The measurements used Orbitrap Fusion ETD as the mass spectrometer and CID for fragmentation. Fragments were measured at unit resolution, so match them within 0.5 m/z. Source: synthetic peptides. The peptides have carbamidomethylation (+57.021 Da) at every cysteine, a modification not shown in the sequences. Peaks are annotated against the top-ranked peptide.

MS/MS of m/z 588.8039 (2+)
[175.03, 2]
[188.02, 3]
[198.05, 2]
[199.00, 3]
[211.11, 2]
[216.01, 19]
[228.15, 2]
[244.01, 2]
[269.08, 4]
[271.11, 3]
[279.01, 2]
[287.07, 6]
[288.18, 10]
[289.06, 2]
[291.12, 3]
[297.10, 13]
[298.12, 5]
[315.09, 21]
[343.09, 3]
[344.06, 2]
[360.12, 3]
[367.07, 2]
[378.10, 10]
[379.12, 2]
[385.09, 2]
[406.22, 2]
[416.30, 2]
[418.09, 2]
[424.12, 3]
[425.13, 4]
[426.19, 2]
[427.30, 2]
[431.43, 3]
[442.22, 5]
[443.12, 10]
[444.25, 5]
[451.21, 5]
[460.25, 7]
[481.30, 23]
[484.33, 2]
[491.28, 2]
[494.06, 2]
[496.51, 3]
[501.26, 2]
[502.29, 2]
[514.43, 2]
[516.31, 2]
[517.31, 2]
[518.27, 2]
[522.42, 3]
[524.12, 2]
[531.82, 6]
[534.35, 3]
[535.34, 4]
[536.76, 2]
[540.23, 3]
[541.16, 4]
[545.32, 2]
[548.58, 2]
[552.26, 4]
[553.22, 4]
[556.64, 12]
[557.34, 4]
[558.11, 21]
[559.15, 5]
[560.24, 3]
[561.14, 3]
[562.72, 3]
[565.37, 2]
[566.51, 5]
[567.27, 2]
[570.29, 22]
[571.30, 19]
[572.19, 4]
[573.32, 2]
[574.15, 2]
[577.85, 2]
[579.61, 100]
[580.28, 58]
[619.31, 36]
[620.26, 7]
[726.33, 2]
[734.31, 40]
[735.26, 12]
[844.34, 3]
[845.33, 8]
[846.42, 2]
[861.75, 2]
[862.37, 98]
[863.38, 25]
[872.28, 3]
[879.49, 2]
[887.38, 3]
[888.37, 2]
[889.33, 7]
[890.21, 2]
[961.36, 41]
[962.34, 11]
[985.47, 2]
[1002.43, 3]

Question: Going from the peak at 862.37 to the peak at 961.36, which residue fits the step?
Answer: The residue mass of valine (V) is 99.07, which matches the gap of 98.99.

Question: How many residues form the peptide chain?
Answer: 10 residues long.

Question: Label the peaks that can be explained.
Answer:
* 288.18 = y2
* 451.21 = y3
* 619.31 = y5
* 734.31 = y6
* 862.37 = y7
* 961.36 = y8
* 481.30 = y8^2
* 216.01 = b2
* 315.09 = b3
* 443.12 = b4
* 558.11 = b5
* 889.33 = b8
* 1002.43 = b9
* 271.11 = y2-NH3
* 844.34 = y7-H2O
* 845.33 = y7-NH3
* 199.00 = b2-NH3
* 297.10 = b3-H2O
* 425.13 = b4-H2O
* 540.23 = b5-H2O
* 541.16 = b5-NH3
* 872.28 = b8-NH3
* 188.02 = a2
* 287.07 = a3
* 579.61 = precursor-H2O^2
* 559.15 = b5+i
* 620.26 = y5+i
* 735.26 = y6+i
* 846.42 = y7-NH3+i
* 863.38 = y7+i
* 890.21 = b8+i
* 962.34 = y8+i

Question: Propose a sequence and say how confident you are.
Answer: NTVQDPAYLR
Probability correct: 99%
Competing matches: none close

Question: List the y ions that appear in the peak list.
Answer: y2, y3, y5, y6, y7 and y8.

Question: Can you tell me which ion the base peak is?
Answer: Peak m/z 579.61 -> precursor-H2O^2: the whole peptide after loss of water.

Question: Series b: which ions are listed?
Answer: b2, b3, b4, b5, b8 and b9.

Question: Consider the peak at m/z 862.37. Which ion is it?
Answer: The ion y7 accounts for m/z 862.37: the last 7 residues (QDPAYLR), charge 1+.